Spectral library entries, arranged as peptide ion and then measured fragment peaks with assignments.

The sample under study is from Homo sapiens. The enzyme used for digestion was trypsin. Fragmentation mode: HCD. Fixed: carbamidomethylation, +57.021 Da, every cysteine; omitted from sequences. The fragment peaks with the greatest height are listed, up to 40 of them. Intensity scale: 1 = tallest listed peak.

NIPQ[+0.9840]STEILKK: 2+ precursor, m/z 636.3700
1. m/z 110.0721 I 0.101
2. m/z 120.0814 I 0.034
3. m/z 129.1030 I 0.136 <y1-H2O>
4. m/z 130.0870 I 0.029 <y1-NH3>
5. m/z 136.0763 I 0.089
6. m/z 141.1026 I 0.050
7. m/z 147.1136 I 0.081 <y1>
8. m/z 155.1184 I 0.167
9. m/z 175.1200 I 0.049
10. m/z 183.1129 I 0.156
11. m/z 187.1443 I 0.132
12. m/z 199.1087 I 0.179 <int PQ[+0.9840]-CO>
13. m/z 200.1400 I 1.000 <a2>
14. m/z 227.1031 I 0.121 <int PQ[+0.9840]>
15. m/z 228.1350 I 0.105 <b2>
16. m/z 234.1245 I 0.045
17. m/z 251.1515 I 0.166
18. m/z 268.1311 I 0.039
19. m/z 271.1528 I 0.029
20. m/z 275.2090 I 0.036 <y2>
21. m/z 284.0103 I 0.045
22. m/z 286.1396 I 0.109
23. m/z 314.1355 I 0.044 <int PQ[+0.9840]S>
24. m/z 367.1998 I 0.029
25. m/z 388.2917 I 0.034 <y3>
26. m/z 501.3779 I 0.036 <y4>
27. m/z 504.7939 I 0.035
28. m/z 514.3007 I 0.033
29. m/z 522.3130 I 0.043
30. m/z 522.8034 I 0.692 <y9^2>
31. m/z 544.2245 I 0.043 <int PQ[+0.9840]STE>
32. m/z 646.3340 I 0.097
33. m/z 657.3126 I 0.088 <int PQ[+0.9840]STEI>
34. m/z 770.4069 I 0.031
35. m/z 818.5024 I 0.293 <y7>
36. m/z 898.4930 I 0.030
37. m/z 899.4939 I 0.033
38. m/z 940.4583 I 0.039
39. m/z 948.5504 I 0.040
40. m/z 1044.5974 I 0.634 <y9>
Assignment confidence: highly likely, 90%

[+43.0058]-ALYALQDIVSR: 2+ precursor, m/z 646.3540
1. m/z 101.0715 I 0.073 <imm(Q)>
2. m/z 110.0718 I 0.188
3. m/z 120.0813 I 0.530
4. m/z 129.1026 I 0.345
5. m/z 130.0865 I 0.129
6. m/z 136.0760 I 0.891 <imm(Y)>
7. m/z 147.1126 I 0.145
8. m/z 157.0974 I 0.196
9. m/z 158.0928 I 0.072 <y1-NH3>
10. m/z 172.0605 I 0.060
11. m/z 175.1192 I 0.417 <y1>
12. m/z 199.1806 I 0.185
13. m/z 200.1396 I 0.128 <a2>
14. m/z 201.1237 I 0.137
15. m/z 207.1133 I 0.142 <int YA-CO>
16. m/z 228.1346 I 0.994 <b2>
17. m/z 232.1409 I 0.252
18. m/z 235.1080 I 0.208 <int YA>
19. m/z 249.1595 I 0.124 <int LY-CO>
20. m/z 262.1520 I 0.229 <y2>
21. m/z 270.1815 I 0.120
22. m/z 277.1554 I 0.061 <int LY>
23. m/z 339.2042 I 0.213
24. m/z 348.1926 I 0.166 <int LYA>
25. m/z 361.1830 I 0.158
26. m/z 361.2188 I 0.138 <y3>
27. m/z 391.1979 I 0.499 <b3>
28. m/z 452.2876 I 0.064
29. m/z 462.2352 I 0.305 <b4>
30. m/z 474.3046 I 0.334 <y4>
31. m/z 589.3329 I 0.366 <y5>
32. m/z 689.3594 I 0.073
33. m/z 690.3611 I 0.133
34. m/z 717.3896 I 0.682 <y6>
35. m/z 820.3960 I 0.149
36. m/z 821.3984 I 0.189
37. m/z 830.4738 I 0.669 <y7>
38. m/z 901.5107 I 1.000 <y8>
39. m/z 1021.5147 I 0.216
40. m/z 1064.5748 I 0.476 <y9>
Assignment confidence: almost certain, 99%